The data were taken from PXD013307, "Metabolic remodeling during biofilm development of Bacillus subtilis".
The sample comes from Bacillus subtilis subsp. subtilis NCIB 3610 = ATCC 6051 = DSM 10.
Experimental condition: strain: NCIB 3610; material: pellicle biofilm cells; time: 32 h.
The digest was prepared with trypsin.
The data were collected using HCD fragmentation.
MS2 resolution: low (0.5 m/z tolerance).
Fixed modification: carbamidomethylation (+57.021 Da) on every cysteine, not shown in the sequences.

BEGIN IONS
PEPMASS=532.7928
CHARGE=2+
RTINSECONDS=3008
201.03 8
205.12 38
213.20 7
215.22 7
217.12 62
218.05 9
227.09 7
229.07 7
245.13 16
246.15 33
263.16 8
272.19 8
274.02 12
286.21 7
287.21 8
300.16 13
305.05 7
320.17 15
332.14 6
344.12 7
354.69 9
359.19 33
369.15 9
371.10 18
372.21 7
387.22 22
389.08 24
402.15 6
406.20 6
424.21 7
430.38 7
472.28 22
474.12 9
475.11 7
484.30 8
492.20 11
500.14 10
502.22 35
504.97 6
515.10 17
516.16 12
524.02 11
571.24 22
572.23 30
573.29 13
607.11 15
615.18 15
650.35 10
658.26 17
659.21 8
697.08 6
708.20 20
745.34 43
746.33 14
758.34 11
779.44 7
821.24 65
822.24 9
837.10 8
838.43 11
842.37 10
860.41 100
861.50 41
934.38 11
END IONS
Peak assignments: 246.15: y2; 359.19: y3; 472.28: y4; 658.26: y5; 745.34: y6; 860.41: y7; 205.12: b2; 320.17: b3; 229.07: y2-NH3; 842.37: y7-H2O; 389.08: b4-H2O; 524.02: precursor-H2O^2; 659.21: y5 13C; 746.33: y6 13C; 861.50: y7 13C
Possible peptides: {"GFDSWIIVK": "firm, 99%"}
Modifications: none; Cleavages seen: 6 of 8; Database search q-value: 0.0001; Species: Bacillus subtilis; Precursor neutral mass: 1063.571 Da; Residues whose order the peaks leave open: G1-F2, V8-K9